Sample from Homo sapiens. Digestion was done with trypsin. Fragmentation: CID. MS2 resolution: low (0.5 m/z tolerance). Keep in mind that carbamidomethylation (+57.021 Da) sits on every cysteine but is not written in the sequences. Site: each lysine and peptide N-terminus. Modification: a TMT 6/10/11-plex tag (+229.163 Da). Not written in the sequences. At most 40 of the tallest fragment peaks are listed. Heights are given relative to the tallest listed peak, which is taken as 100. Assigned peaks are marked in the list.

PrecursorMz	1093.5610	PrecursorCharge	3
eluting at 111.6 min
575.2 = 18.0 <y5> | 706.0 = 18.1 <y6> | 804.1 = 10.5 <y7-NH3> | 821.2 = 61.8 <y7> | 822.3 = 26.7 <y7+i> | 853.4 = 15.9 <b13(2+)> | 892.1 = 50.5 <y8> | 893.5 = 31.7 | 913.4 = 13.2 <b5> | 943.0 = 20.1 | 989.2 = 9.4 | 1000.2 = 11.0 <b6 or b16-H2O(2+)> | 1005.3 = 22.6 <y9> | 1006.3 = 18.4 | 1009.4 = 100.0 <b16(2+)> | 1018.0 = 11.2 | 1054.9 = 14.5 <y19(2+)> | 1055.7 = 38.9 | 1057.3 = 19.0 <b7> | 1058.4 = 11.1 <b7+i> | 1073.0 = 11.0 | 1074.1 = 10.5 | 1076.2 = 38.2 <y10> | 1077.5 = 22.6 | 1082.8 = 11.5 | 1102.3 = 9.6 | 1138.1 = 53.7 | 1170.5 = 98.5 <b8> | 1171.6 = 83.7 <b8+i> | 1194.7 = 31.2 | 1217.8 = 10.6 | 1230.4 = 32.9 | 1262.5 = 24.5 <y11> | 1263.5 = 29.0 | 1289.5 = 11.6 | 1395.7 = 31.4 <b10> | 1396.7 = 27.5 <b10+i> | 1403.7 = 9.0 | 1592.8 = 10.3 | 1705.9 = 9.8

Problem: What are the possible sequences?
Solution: NFFFQSGLPQPVLAQIWALADMNNDGR [near certain]

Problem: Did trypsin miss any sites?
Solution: It has none.